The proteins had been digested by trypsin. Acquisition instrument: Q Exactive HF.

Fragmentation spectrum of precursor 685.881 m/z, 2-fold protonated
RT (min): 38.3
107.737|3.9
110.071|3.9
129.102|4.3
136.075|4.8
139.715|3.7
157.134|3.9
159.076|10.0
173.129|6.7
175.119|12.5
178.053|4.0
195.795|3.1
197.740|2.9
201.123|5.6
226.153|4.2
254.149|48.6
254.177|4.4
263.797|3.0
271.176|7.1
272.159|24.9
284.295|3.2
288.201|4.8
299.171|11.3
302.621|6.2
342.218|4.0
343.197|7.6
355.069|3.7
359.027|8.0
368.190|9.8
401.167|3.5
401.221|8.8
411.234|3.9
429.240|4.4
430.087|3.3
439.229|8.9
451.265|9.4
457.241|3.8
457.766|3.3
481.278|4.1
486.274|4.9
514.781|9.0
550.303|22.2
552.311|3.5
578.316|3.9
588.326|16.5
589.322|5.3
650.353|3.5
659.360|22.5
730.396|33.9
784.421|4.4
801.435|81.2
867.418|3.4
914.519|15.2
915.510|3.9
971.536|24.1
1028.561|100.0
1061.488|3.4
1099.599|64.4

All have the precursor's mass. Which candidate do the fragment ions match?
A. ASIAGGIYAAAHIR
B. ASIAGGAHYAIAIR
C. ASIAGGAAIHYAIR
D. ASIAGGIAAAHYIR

D: ASIAGGIAAAHYIR. Compare the matched b and y ions: 17 for A, 15 for B, 16 for C and 20 for D.

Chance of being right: 99%
Fragment matches: immonium H = 110.071, immonium Y = 136.075, b2 = 159.076, int. SI-CO = 173.129, y1 = 175.119, int. SI = 201.123, b3-H2O = 254.149, y2-NH3 = 271.176, b3 = 272.159, y2 = 288.201, int. IAGG = 299.171, b4 = 343.197, y7 2+ = 401.221, b6-H2O = 439.229, y3 = 451.265, b6 = 457.241, y8 2+ = 457.766, y9 2+ = 486.274, y10 2+ = 514.781, y11 2+ = 550.303, b7-H2O = 552.311, y4 = 588.326, y5 = 659.360, y6 = 730.396, y7 = 801.435, y8 = 914.519, y9 = 971.536, y10 = 1028.561, y11 = 1099.599